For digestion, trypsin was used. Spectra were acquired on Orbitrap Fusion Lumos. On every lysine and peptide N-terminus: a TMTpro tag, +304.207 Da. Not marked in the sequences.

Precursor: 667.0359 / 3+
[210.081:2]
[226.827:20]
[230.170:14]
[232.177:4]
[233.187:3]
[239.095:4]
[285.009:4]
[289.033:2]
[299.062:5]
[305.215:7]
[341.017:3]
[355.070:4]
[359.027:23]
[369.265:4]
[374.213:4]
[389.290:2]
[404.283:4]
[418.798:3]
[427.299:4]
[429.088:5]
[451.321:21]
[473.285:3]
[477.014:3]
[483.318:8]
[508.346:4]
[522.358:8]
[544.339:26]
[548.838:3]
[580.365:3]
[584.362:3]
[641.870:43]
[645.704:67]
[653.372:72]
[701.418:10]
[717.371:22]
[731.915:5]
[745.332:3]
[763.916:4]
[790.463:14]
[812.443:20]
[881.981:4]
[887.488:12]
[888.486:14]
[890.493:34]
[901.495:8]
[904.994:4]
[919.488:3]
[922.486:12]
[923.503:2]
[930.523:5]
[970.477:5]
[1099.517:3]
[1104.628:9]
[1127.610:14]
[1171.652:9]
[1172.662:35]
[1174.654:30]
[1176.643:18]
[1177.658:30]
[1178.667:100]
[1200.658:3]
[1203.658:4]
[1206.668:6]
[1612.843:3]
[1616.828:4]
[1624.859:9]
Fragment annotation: y3 = 374.213, y4 = 473.285, y6 = 717.371, b1++ = 369.265, b2++ = 418.798, b3++ = 483.318, b4++ = 548.838, b5++ = 584.362, b6++ = 641.870, b8++ = 763.916, y6-CH4SO = 653.372, y9-CH4SO = 970.477, y10-CH4SO = 1099.517, precursor-CH4SO+++ = 645.704, tag ion = 305.215
Peptide candidates:
* KVEMADPM[Oxidation]VAQR, probability 90%
Mass error: -1.4 ppm; Intensity explained: 30%; Backbone bonds with an ion: 8 of 11; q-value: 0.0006; Measured neutral mass: 1998.086 Da; Residues the ladder does not order: P7-M8, A10-R12